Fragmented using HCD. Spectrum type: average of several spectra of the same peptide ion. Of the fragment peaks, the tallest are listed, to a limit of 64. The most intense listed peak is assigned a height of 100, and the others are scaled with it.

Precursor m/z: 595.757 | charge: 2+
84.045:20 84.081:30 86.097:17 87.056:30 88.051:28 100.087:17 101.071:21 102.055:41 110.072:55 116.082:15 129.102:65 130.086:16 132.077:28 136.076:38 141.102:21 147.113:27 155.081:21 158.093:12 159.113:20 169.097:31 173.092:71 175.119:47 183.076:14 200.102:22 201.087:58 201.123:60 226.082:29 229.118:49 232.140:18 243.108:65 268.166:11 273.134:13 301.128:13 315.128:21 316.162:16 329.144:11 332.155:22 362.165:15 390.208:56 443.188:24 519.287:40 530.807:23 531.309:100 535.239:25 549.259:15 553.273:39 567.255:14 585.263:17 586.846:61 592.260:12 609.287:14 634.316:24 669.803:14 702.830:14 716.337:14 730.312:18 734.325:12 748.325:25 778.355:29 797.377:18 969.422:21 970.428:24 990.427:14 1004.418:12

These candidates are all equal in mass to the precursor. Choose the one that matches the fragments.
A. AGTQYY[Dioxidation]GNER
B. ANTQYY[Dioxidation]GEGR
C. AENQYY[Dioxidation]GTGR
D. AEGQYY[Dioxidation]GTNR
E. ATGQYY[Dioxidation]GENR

Pick C, AENQYY[Dioxidation]GTGR.

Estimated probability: 0.99
Peak annotations:
m/z 84.045: Imm-E-H2O
m/z 87.056: Imm-N
m/z 101.071: Imm-Q
m/z 102.055: Imm-E
m/z 136.076: Imm-Y
m/z 158.093: y1-NH3
m/z 173.092: a2
m/z 175.119: y1
m/z 183.076: b2-H2O
m/z 201.087: b2
m/z 232.140: y2
m/z 315.128: b3
m/z 316.162: y3-NH3
m/z 390.208: y4
m/z 443.188: b4
m/z 567.255: y5-H2O
m/z 585.263: y5
m/z 730.312: y6-H2O
m/z 748.325: y6
m/z 990.427: y8